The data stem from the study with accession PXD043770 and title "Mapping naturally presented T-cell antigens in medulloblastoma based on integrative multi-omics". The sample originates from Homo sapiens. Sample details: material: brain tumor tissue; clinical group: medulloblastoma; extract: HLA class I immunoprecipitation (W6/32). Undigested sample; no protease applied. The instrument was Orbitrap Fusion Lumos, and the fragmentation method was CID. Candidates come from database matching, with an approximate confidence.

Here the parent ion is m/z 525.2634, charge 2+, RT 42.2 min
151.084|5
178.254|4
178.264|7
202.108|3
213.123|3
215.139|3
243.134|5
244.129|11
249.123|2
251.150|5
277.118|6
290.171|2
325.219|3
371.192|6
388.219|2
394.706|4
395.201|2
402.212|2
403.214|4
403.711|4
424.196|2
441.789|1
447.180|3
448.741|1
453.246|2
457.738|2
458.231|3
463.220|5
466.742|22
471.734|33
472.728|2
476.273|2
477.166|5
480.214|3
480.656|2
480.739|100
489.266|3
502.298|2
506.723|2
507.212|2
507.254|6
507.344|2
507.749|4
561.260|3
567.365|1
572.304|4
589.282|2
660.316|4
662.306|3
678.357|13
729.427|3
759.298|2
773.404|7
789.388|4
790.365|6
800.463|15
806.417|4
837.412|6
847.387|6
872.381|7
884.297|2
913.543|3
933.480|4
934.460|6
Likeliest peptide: RM(+15.99)WATQGLA - 0.98
Molecular formula: C45H72N14O13S | Monoisotopic mass: 1048.5124 Da | Precursor error: -0.1 ppm | Backbone bonds with an ion: 5 of 8 | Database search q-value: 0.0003
Identified fragments:
388.219 y4
489.266 y5
561.260 b4
662.306 b5
790.365 b6
847.387 b7
424.196 b7^2
480.739 b8^2
371.192 y4-NH3
471.734 b8-H2O^2
Probable second peptide in the scan: HLANIVERV/2 at m/z 525.81, with b2 251.150, y4 502.298, y6 729.427, y7 800.463, y8 913.543